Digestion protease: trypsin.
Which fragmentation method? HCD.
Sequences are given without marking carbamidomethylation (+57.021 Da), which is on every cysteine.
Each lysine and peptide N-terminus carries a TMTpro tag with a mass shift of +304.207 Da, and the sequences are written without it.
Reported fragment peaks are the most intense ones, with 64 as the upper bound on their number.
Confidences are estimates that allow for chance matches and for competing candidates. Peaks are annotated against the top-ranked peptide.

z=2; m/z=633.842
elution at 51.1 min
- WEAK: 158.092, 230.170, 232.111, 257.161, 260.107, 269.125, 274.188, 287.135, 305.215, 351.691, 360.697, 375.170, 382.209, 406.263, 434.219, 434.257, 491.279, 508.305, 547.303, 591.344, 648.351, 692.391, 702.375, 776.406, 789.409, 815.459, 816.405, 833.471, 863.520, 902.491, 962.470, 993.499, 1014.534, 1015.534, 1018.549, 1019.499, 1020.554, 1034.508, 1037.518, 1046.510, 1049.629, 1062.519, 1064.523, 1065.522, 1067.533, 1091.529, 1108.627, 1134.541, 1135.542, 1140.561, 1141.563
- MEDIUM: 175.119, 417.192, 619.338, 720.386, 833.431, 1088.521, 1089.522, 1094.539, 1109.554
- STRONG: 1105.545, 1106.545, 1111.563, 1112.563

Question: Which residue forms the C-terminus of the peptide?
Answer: Arginine, R.

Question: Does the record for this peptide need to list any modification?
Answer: No modifications to list.

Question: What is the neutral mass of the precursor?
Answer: With 1.00728 as the proton mass, (m/z − 1.00728) × 2 = 1265.669 Da.

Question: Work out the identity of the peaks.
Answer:
175.119: y1 +R
274.188: y2 +V
434.219: y3 +C
547.303: y4 +I
648.351: y5 +T
776.406: y6 +Q
833.431: y7 +G
434.257: b1 +E
491.279: b2 +G
619.338: b3 +Q
720.386: b4 +T
833.471: b5 +I
993.499: b6 +C
158.092: y1-NH3
257.161: y2-NH3
417.192: y3-NH3
816.405: y7-NH3
702.375: b4-H2O
815.459: b5-H2O
406.263: a1
591.344: a3
692.391: a4
269.125: internal-GQT-H2O
287.135: internal-GQT
375.170: internal-TIC
305.215: intact tag

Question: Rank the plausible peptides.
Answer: EGQTICVR
Probability correct: 0.99

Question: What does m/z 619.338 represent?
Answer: That's b3 at m/z 619.338, in other words the first 3 residues (EGQ), charge 1+.

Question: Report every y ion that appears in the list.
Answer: y1, y2, y3, y4, y5, y6 and y7.

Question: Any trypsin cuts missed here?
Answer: Zero missed sites.

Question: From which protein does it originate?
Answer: Protein arginine N-methyltransferase 5 (PRMT5, O14744), residues 594 to 601.